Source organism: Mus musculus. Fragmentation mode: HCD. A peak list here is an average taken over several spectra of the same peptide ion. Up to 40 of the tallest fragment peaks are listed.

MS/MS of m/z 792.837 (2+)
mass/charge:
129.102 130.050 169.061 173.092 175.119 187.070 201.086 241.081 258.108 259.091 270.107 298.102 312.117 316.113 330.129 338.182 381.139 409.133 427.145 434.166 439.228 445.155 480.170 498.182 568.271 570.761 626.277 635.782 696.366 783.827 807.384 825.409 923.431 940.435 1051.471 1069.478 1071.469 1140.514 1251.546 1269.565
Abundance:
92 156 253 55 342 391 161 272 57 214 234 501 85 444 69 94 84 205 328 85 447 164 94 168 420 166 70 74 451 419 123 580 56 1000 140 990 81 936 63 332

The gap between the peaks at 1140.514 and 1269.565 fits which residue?
The peaks are 129.051 apart, matching glutamate (E) with residue mass 129.043.

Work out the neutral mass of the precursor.
By the relation M = (m/z − 1.00728) × 2, M is 1583.659 Da.

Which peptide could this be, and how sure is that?
EGEEAEDEKETYR
ID confidence: 99%

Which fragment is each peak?
169.061 → b2-H2O
173.092 → int(EA-CO)
175.119 → y1
187.070 → b2
201.086 → int(EA)
241.081 → int(EE-H2O)
259.091 → int(EE)
298.102 → b3-H2O
312.117 → int(EEA-H2O)
316.113 → b3
330.129 → int(EEA)
338.182 → y2
427.145 → b4-H2O
439.228 → y3
445.155 → b4
498.182 → b5-H2O
568.271 → y4
570.761 → y9²⁺
626.277 → y10-H2O²⁺
696.366 → y5
783.827 → prec-H2O²⁺
825.409 → y6
940.435 → y7
1051.471 → y8-H2O
1069.478 → y8
1140.514 → y9
1251.546 → y10-H2O
1269.565 → y10

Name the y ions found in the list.
y1, y2, y3, y4, y5, y6, y7, y8, y9 and y10.

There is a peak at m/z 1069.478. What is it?
The peak at m/z 1069.478 belongs to y8, i.e. the last 8 residues (EDEKETYR), charge 1+.

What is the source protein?
Trem-like transcript 1 protein (Treml1, Q8K558), residues 132 to 144.